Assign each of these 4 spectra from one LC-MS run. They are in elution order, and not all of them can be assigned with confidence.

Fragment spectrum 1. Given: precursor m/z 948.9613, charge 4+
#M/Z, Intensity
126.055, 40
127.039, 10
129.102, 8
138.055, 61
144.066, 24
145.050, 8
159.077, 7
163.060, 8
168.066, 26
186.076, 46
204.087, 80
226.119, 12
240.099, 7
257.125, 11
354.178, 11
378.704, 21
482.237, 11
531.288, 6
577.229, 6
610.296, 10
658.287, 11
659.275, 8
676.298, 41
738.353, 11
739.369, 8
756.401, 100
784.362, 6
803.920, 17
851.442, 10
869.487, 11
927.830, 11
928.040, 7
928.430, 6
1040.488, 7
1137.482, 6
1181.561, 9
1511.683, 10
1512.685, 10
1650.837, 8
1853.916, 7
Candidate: METTNVPQSTNQQQQSQQQPQQQQQIPQQQQK (prob. 60%)
Fragment ions: 531.288 = y4; 756.401 = y6; 378.704 = y6++; 869.487 = y7; 803.920 = y13++; 577.229 = b5; 676.298 = b6; 129.102 = y1-H2O; 739.369 = y6-NH3; 658.287 = b6-H2O; 659.275 = b6-NH3; 354.178 = int(QQP); 482.237 = int(QQQP); 610.296 = int(PQQQQ); 738.353 = int(PQQQQQ)

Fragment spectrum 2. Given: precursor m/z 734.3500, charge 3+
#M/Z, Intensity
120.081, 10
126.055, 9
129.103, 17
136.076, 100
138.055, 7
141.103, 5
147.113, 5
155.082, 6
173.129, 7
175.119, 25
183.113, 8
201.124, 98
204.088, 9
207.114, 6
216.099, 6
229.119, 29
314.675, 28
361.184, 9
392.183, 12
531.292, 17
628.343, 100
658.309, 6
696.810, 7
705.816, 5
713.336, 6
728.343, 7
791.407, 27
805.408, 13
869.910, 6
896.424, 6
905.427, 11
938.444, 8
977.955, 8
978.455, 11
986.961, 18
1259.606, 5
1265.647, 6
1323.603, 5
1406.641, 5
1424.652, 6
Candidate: DLYGNTVLSGGTTMYPGIADR (prob. 90%)
Molecular formula: C95H149N25O33S
Calculated monoisotopic mass: 2200.0470 Da
Precursor mass error: -8.6 ppm
Fragment ions: 175.119 = y1; 361.184 = y3; 531.292 = y5; 628.343 = y6; 314.675 = y6++; 791.407 = y7; 229.119 = b2; 392.183 = b3; 201.124 = a2; 155.082 = int(PG); 216.099 = int(NT); 136.076 = immonium Y

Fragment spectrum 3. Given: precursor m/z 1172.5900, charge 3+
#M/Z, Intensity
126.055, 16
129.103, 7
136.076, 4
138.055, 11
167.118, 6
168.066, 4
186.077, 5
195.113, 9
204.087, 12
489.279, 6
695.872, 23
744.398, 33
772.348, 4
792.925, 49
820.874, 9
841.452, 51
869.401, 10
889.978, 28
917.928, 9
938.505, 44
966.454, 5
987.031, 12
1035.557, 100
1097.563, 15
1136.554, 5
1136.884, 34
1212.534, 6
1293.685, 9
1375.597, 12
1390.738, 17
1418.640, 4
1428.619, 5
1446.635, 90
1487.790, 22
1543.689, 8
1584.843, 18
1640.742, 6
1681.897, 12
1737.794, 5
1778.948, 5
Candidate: AASEMESALGQHYAPPPPPPPPPVPAPVEDNLSR (prob. 90%)
Molecular formula: C157H239N41O49S
Calculated monoisotopic mass: 3514.7191 Da
Precursor mass error: +8.3 ppm
Fragment ions: 489.279 = y4; 1097.563 = y10; 1293.685 = y12; 1390.738 = y13; 695.872 = y13++; 1487.790 = y14; 744.398 = y14++; 1584.843 = y15; 792.925 = y15++; 1681.897 = y16; 841.452 = y16++; 1778.948 = y17; 889.978 = y17++; 938.505 = y18++; 987.031 = y19++; 1035.557 = y20++; 1212.534 = b12; 1375.597 = b13; 1446.635 = b14; 1543.689 = b15; 772.348 = b15++; 1640.742 = b16; 820.874 = b16++; 1737.794 = b17; 869.401 = b17++; 917.928 = b18++; 966.454 = b19++; 1428.619 = b14-H2O; 1418.640 = a14; 167.118 = int(PP-CO); 195.113 = int(PP); 136.076 = immonium Y

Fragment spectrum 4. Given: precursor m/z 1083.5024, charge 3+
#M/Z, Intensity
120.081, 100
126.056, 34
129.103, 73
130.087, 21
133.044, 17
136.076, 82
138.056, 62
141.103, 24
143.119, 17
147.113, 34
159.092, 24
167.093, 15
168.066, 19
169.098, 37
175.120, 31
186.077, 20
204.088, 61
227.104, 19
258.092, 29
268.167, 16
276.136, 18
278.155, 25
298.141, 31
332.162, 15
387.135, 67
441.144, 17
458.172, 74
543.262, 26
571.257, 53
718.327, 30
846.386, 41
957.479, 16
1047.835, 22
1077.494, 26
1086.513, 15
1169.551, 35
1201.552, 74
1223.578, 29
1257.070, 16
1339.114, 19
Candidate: C(cam)PEALFQPSFLGM(ox)EAC(cam)GIHETTYNSIMK isolated at M+1 (prob. 90%)
Molecular formula: C141H215N35O45S4
Calculated monoisotopic mass: 3246.4494 Da
Fragment ions: 147.113 = y1; 278.155 = y2; 957.479 = y8; 1086.513 = y9; 1223.578 = y10; 1201.552 = y21++; 1339.114 = y23++; 258.092 = b2; 387.135 = b3; 458.172 = b4; 571.257 = b5; 718.327 = b6; 846.386 = b7; 129.103 = y1-H2O; 130.087 = y1-NH3; 1169.551 = y21-CH4SO++; 1257.070 = y22-NH3++; 133.044 = a1; 543.262 = a5; 1077.494 = precursor-NH3+++; 227.104 = int(PE); 276.136 = int(FQ); 298.141 = int(PEA); 332.162 = int(PSF); 120.081 = immonium F; 136.076 = immonium Y

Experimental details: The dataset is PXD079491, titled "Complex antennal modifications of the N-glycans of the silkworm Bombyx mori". In terms of species, the sample is from Bombyx mori. Recorded for this sample: extract: HILIC glycopeptide enrichment, trypsin in-solution digest. enzyme=trypsin. These are HCD spectra acquired on Q Exactive HF.